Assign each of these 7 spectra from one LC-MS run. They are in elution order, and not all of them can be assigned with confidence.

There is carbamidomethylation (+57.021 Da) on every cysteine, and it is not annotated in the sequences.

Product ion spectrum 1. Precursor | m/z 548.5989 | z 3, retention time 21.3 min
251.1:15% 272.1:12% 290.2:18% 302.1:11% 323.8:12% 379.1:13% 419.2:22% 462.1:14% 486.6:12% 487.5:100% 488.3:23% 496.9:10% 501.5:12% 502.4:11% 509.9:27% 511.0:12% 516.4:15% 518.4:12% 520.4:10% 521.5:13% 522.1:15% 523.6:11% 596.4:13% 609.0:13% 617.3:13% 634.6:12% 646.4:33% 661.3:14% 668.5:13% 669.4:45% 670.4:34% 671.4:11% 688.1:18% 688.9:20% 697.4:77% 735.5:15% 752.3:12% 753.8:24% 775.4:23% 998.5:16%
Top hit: HLCQGSSVEVKEDR [very strong, 99%]
Modifications: only the fixed ones
Bonds covered: 9 of 13
Fragment assignments:
mz,ion
290.2,y2
419.2,y3
646.4,y5
323.8,y5^2
775.4,y6
617.3,y11^2
697.4,y12^2
753.8,y13^2
251.1,b2
596.4,b5
998.5,b9
735.5,b13^2
272.1,y2-H2O
752.3,b7-H2O

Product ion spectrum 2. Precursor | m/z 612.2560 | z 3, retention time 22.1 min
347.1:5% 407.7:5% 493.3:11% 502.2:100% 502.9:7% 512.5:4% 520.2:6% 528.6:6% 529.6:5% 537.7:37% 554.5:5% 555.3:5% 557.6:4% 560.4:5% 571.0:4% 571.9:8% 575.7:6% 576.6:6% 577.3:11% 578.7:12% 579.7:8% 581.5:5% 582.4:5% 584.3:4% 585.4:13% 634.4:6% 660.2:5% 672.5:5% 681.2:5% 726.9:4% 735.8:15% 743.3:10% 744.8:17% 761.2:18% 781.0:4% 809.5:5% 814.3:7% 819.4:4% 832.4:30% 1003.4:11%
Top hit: GCEPDTTAPSGQNESER [very strong, 99%]
Modifications: only the fixed ones
Bonds covered: 7 of 16
Fragment assignments:
mz,ion
520.2,y4
819.4,y7
1003.4,y9
502.2,y9^2
744.8,y14^2
809.5,y15^2
347.1,b3
660.2,b6
761.2,b7
832.4,b8
493.3,y9-H2O^2
735.8,y14-H2O^2
743.3,b7-H2O
814.3,b8-H2O
407.7,b8-H2O^2

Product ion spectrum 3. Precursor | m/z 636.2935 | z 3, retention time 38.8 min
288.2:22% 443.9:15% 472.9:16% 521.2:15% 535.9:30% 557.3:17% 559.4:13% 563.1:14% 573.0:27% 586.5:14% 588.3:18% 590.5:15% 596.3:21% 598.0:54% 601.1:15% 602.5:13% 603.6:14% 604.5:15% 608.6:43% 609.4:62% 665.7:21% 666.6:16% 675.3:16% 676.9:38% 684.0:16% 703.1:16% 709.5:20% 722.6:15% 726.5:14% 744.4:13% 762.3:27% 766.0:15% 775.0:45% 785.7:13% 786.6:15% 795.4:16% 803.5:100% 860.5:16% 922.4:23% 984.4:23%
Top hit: DGEGPVHHGVCSSWLNR [very strong, 99%]
Modifications: only the fixed ones
Bonds covered: 11 of 16
Fragment assignments:
mz,ion
588.3,y4
675.3,y5
762.3,y6
922.4,y7
608.6,y10^2
676.9,y11^2
726.5,y12^2
775.0,y13^2
803.5,y14^2
535.9,y14^3
598.0,y16^3
443.9,b9^2
744.4,b14-H2O^2 or y6-H2O

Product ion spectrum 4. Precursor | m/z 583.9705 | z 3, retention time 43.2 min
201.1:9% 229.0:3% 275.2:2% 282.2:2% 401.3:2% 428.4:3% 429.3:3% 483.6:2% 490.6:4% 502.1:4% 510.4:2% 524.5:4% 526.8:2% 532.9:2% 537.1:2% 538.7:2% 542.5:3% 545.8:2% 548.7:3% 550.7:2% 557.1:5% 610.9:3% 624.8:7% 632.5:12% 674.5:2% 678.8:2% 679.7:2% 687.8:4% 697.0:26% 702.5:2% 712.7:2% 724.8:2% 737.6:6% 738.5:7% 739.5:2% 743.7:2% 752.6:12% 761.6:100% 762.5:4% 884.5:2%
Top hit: DIEESSMVKVELDKK [strong, 90%]
Modifications: none
Bonds covered: 3 of 14
Fragment assignments:
mz,ion
275.2,y2
697.0,y12^2
761.6,y13^2
229.0,b2
738.5,b13^2
752.6,y13-H2O^2
201.1,a2
632.5,y5 or y11^2

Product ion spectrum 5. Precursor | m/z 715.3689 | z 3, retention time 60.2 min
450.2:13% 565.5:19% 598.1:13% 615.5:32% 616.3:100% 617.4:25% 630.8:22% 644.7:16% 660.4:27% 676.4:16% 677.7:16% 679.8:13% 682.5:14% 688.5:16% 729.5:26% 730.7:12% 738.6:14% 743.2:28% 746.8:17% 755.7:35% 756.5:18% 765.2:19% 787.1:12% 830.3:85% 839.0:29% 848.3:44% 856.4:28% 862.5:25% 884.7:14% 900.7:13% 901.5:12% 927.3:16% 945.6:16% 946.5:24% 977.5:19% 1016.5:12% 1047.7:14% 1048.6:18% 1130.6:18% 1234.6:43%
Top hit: SMCAPLPVAAQSTTLPSLSGR [strong, 90%]
Modifications: only the fixed ones
Bonds covered: 7 of 20
Fragment assignments:
mz,ion
616.3,y6
729.5,y7
830.3,y8
644.7,y13^2
743.2,y15^2
848.3,y17^2
450.2,b4
660.4,b6
856.4,b8
927.3,b9
765.2,b15^2
755.7,b15-H2O^2
617.4,y6 M+1

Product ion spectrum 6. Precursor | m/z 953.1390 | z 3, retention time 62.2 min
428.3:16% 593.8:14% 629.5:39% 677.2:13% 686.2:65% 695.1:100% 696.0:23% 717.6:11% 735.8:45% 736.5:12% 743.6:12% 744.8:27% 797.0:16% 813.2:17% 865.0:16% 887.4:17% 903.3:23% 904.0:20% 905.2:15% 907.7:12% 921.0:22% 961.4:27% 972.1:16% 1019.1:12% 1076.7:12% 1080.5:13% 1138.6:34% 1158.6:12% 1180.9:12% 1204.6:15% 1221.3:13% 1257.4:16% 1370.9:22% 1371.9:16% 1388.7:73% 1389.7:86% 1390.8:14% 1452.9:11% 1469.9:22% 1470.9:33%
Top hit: QVSVTNDGSQLGALVPSECGDLSDPALK [strong, 90%]
Modifications: only the fixed ones
Bonds covered: 8 of 27
Fragment assignments:
mz,ion
428.3,y4
743.6,y7
1204.6,y11
1388.7,y13
695.1,y13^2
744.8,y14^2
865.0,y17^2
629.5,b6
1370.9,b14
686.2,b14^2
1469.9,b15
735.8,b15^2
972.1,b19^2
677.2,b14-H2O^2
1371.9,b14 M+1

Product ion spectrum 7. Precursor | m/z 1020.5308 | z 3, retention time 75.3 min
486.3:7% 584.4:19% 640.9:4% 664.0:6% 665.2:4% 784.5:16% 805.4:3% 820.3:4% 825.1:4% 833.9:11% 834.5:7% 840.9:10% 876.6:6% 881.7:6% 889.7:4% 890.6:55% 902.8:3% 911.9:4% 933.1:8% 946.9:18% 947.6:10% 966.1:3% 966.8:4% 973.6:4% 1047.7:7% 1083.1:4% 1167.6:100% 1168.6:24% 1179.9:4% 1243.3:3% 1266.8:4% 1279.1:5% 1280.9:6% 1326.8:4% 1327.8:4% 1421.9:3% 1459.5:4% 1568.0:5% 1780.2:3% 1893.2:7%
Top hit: HDLIAGIDEFLDEVIVLPPGEWDPTIR [weak, 60%]
Fragment assignments:
mz,ion
486.3,y4
973.6,y8
1167.6,y10
1280.9,y11
1568.0,b14
784.5,b14^2
840.9,b15^2
1780.2,b16
890.6,b16^2
1893.2,b17
946.9,b17^2
881.7,b16-H2O^2
584.4,y5-NH3 or y10^2
1168.6,y10 M+1

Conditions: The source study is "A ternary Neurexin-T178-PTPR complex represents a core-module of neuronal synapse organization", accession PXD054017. Organisms in this study: Mus musculus and Rattus norvegicus. Recorded for this sample: material: brain membrane fraction; treatment: control IgG affinity purification; method: Orbitrap Elite, CID top10. The proteins underwent trypsin digestion. Fragmentation was done with CID. Fragment m/z values are accurate only to about 0.5.